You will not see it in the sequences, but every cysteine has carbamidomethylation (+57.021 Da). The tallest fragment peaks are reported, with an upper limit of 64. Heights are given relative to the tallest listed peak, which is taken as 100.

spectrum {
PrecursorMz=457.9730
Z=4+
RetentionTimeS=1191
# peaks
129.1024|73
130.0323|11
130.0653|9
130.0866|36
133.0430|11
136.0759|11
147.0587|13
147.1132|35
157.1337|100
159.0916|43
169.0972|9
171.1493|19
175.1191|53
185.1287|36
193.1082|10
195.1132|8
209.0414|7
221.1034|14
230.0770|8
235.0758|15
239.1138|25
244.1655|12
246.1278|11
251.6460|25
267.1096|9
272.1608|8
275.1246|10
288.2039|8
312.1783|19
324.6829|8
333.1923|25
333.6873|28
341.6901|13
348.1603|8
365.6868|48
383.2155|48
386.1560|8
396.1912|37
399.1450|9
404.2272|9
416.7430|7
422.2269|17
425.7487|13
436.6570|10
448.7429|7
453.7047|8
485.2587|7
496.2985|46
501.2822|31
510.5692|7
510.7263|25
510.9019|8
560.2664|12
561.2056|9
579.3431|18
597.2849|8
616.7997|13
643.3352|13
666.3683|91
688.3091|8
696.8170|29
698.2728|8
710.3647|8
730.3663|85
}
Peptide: VVTHCIVNDSSDNGRR (confidence 99%)
Mods: only the fixed ones | Calculated mass: 1827.8646 Da | Error: -0.9 ppm | Bond coverage: 10 of 15 | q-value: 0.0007
Assignments:
* 175.12 = y1
* 130.09 = y3(3+)
* 251.65 = y4(2+)
* 396.19 = y7(2+)
* 453.70 = y8(2+)
* 510.73 = y9(2+)
* 560.27 = y10(2+)
* 616.80 = y11(2+)
* 696.82 = y12(2+)
* 510.57 = y13(3+)
* 597.28 = b5
* 710.36 = b6
* 485.26 = y4-NH3
* 688.31 = y12-NH3(2+)
* 171.15 = a2
* 399.15 = internal THC
* 133.04 = imm C(cam)
* 510.90 = y13(3+) iso1
Further peaks fit a co-eluting peptide: ALSM[+15.9949]IAHR, 2+, precursor 457.75. Ions: b2 185.13, b3 272.16, y2 312.18, y3 383.22, y4 496.30, y5 643.34, y6 730.37

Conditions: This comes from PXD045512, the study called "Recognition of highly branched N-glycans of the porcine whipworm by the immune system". Species sampled: Trichuris suis. Protease for the digest: trypsin. Mass spectrometer: Q Exactive.